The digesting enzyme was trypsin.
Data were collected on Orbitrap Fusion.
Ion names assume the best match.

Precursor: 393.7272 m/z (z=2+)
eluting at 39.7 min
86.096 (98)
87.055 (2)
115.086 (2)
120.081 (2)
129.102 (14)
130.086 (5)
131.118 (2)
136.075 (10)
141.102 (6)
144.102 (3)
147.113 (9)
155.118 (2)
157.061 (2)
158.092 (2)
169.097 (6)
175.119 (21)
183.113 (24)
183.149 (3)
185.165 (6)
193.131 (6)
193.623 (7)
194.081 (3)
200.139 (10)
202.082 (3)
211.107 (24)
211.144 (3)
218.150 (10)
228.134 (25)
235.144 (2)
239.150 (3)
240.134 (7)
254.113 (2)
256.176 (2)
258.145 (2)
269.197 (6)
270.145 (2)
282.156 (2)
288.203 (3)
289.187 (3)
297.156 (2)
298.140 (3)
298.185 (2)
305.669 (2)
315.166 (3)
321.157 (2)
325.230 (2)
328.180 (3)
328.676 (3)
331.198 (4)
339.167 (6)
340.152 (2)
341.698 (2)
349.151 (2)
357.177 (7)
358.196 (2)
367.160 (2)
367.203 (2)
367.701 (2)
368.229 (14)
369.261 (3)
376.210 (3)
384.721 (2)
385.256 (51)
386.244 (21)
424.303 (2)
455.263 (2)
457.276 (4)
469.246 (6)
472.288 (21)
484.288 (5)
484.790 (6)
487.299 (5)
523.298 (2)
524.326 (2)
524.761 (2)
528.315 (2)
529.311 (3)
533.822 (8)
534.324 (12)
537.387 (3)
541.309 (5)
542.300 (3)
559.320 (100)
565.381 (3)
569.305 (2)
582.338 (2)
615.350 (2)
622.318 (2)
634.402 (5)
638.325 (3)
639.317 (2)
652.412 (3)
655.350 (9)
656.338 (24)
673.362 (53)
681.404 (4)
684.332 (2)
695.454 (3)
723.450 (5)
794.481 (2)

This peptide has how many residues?
The peptide is 7 residues long.

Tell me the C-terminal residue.
Arginine, symbol R.

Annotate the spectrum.
559.32 = y5, 86.10 = Imm-L/I, 673.36 = y6, 385.26 = y3, 228.13 = b2, 656.34 = y6-NH3, 211.11 = b2-NH3, 175.12 = y1, 472.29 = y4, 368.23 = y3-NH3, 200.14 = a2, 655.35 = y6-H2O, 541.31 = y5-H2O, 328.18 = y6-H2O(2+), 202.08 = internal-NS, 288.20 = y2, 211.14 = internal-PI, 315.17 = b3, 298.14 = b3-NH3, 183.15 = internal-PI-CO, 384.72 = parent-H2O(2+), 455.26 = y4-NH3, 87.06 = Imm-N, 297.16 = b3-H2O, 158.09 = y1-NH3

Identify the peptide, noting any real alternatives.
LNSSPIR
ID confidence: secure
Likely interfering peptide: IVRPVSAAPAAK/3 at m/z 393.91, with 147.11 = y1, 218.15 = y2, 289.19 = y3, 369.26 = b3, 457.28 = y5, 528.32 = y6, 565.38 = b5, 615.35 = y7, 652.41 = b6, 723.45 = b7